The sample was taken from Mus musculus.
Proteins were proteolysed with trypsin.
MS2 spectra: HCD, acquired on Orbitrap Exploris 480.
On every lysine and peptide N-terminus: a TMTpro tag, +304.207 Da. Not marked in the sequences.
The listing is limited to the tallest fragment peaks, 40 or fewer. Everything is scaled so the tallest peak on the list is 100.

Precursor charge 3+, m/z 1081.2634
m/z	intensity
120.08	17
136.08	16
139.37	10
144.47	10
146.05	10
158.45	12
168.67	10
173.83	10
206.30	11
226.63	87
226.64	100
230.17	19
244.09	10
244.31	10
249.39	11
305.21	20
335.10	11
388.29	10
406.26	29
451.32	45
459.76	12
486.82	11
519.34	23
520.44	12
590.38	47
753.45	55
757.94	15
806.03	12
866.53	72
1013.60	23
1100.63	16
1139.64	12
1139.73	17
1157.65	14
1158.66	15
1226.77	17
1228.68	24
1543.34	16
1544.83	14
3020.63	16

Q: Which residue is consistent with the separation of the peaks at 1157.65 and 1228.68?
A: The residue mass of alanine (A) is 71.04, which matches the gap of 71.03.

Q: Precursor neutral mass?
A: Computed: 3240.768 Da. Method: (m/z − 1.00728) × 3.

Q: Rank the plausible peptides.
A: TLAYLFSGAQTAEAEASSGGAAKK - very high, 99%

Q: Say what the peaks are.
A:
120.08	immonium F
136.08	immonium Y
305.21	intact tag
406.26	b(1)
451.32	y(1)
519.34	b(2)
590.38	b(3)
753.45	b(4)
866.53	b(5)
1013.60	b(6)
1100.63	b(7)
1139.64	b(8)-H2O
1139.73	y(6)
1157.65	b(8)
1158.66	b(8) 13C
1226.77	y(7)
1228.68	b(9)